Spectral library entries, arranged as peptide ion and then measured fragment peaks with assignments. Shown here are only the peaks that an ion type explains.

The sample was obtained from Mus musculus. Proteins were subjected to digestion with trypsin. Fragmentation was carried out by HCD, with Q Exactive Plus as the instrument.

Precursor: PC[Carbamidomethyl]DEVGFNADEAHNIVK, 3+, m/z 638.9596
147.113 100 y1
230.095 53 a2
246.181 43 y2
258.090 73 b2
373.117 88 b3
405.107 62 internal-C[Carbamidomethyl]DE
473.307 42 y4
502.160 91 b4
601.227 63 b5
610.370 54 y5
658.248 58 b6
681.405 44 y6
778.809 28 b14++
805.318 28 b7
810.446 53 y7
925.474 84 y8
996.507 48 y9
1110.552 48 y10
1314.651 30 y12
Reliability: 0.99

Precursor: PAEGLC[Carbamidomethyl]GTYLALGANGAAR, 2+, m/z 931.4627
136.075 21 Imm-Y
141.102 27 a2
169.097 47 b2
175.119 25 y1
187.071 4 internal-EG
258.107 5 internal-AEG
298.138 43 b3
355.160 35 b4
374.213 7 y4
440.252 43 a5
468.244 24 b5
488.258 5 y5
559.302 5 y6
616.315 69 y7
628.269 9 b6
729.400 38 y8
768.337 9 b8-H2O
786.341 5 b8
800.435 69 y9
913.525 52 y10
949.403 6 b9
1076.586 51 y11
1177.627 31 y12
1234.652 78 y13
1377.650 9 y14-NH3
1394.681 100 y14
1507.757 9 y15
1564.791 40 y16
1693.824 8 y17
Reliability: 0.99

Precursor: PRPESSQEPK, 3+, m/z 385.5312
84.045 65 Imm-E-H2O
84.082 71 Imm-K-NH3
101.072 23 Imm-Q
101.108 7 Imm-K
102.056 30 Imm-E
112.087 9 Imm-R-NH3
129.103 64 y1-H2O
130.087 18 y1-NH3
147.113 34 y1
226.155 21 y2-H2O
237.136 7 b2-NH3
240.632 15 b4++
244.166 100 y2
254.162 79 b2
284.149 11 b5++
318.661 9 b6-H2O++
355.199 28 y3-H2O
382.690 9 b7-H2O++
451.221 7 y8++
480.258 30 b4
484.244 18 y4-NH3
501.271 9 y4
529.269 13 y9++
549.280 20 b5-H2O
567.291 16 b5
588.302 18 y5
636.313 11 b6-H2O
654.322 11 b6
675.332 17 y6
782.382 13 b7
Reliability: 0.99